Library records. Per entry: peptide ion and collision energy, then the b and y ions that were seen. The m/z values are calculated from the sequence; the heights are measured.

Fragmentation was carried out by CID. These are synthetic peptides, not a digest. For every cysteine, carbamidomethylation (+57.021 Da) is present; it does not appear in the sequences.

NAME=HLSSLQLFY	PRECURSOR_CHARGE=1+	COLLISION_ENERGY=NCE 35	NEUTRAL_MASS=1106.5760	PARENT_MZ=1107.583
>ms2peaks
329.150(1%) <y2>; 338.182(1%) <b3>; 425.214(2%) <b4>; 442.234(1%) <y3>; 538.298(7%) <b5>;
570.292(1%) <y4>; 666.357(26%) <b6>; 683.376(1%) <y5>; 770.408(1%) <y6>; 779.441(56%) <b7>;
857.440(2%) <y7>; 926.509(100%) <b8>; 970.524(1%) <y8>
//

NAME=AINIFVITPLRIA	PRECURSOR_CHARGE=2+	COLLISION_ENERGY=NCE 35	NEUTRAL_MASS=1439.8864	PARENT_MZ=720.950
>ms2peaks
203.139(1%) <y2>; 299.171(9%) <b3>; 359.240(4%) <y3>; 392.258(1%) <y7++>; 412.255(11%) <b4>;
472.324(2%) <y4>; 515.326(3%) <y9++>; 559.324(15%) <b5>; 569.377(100%) <y5>; 619.885(72%) <b11++>;
628.890(12%) <y11++>; 658.392(48%) <b6>; 670.425(99%) <y6>; 676.427(85%) <b12++>; 685.432(18%) <y12++>;
771.476(43%) <b7>; 783.509(58%) <y7>; 872.524(53%) <b8>; 882.577(36%) <y8>; 969.577(3%) <b9>;
1029.646(37%) <y9>; 1082.661(4%) <b10>; 1142.730(4%) <y10>; 1238.762(10%) <b11>; 1256.772(2%) <y11>;
1351.846(1%) <b12>; 1369.857(1%) <y12>
//

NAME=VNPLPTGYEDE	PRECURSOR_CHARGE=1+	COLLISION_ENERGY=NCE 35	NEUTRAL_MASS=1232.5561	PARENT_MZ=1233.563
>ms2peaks
392.130(1%) <y3>; 424.255(1%) <b4>; 521.308(1%) <b5>; 555.193(1%) <y4>; 612.215(1%) <y5>;
622.356(1%) <b6>; 679.377(1%) <b7>; 713.262(1%) <y6>; 810.315(100%) <y7>; 842.441(7%) <b8>;
923.399(2%) <y8>; 971.483(7%) <b9>; 1020.452(71%) <y9>; 1086.510(7%) <b10>; 1134.495(2%) <y10>
//

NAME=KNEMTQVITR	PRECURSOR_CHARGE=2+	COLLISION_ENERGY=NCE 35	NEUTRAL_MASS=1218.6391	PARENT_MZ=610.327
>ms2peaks
175.119(2%) <y1>; 243.145(5%) <b2>; 276.167(7%) <y2>; 308.692(1%) <y5++>; 359.216(1%) <y6++>;
366.671(1%) <b6++>; 372.188(5%) <b3>; 389.251(15%) <y3>; 416.205(1%) <b7++>; 424.737(1%) <y7++>;
472.747(2%) <b8++>; 488.319(15%) <y4>; 489.258(4%) <y8++>; 503.228(6%) <b4>; 523.271(1%) <b9++>;
546.279(5%) <y9++>; 604.276(2%) <b5>; 616.378(12%) <y5>; 717.425(44%) <y6>; 732.334(4%) <b6>;
831.403(7%) <b7>; 848.466(43%) <y7>; 944.487(8%) <b8>; 977.508(44%) <y8>; 1045.535(4%) <b9>;
1091.551(100%) <y9>
//